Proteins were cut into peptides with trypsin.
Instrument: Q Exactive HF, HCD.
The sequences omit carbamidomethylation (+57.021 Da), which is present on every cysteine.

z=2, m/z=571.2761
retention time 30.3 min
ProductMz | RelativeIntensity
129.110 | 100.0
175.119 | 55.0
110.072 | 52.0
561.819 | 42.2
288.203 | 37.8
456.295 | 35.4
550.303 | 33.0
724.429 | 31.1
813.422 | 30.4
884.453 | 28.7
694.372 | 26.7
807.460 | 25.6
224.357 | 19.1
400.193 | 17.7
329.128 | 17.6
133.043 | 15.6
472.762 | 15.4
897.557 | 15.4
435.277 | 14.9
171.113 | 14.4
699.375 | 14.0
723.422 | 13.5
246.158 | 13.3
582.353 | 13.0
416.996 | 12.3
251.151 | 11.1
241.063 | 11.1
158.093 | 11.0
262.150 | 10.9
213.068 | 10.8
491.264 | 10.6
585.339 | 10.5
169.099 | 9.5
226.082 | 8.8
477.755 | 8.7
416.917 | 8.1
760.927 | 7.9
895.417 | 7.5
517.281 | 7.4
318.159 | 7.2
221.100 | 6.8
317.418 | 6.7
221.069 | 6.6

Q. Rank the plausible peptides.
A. CPANNEPIAR
Probability correct: 0.99

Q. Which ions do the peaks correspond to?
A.
175.12 y1
456.30 y4
813.42 y7
884.45 y8
329.13 b3
133.04 a1
699.38 y6
246.16 y2
158.09 y1-NH3
491.26 y9++
585.34 y5

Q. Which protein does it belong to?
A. Alpha-aminoadipic semialdehyde dehydrogenase (ALDH7A1, P49419), residues 70 to 79.

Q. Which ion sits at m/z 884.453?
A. The peak at m/z 884.453 is assigned to y8, which represents the last 8 residues (ANNEPIAR), charge 1+.

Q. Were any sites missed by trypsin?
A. No missed cleavages.

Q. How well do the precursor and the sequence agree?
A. That is an error of +2.7 ppm, since the calculated m/z is 571.2746.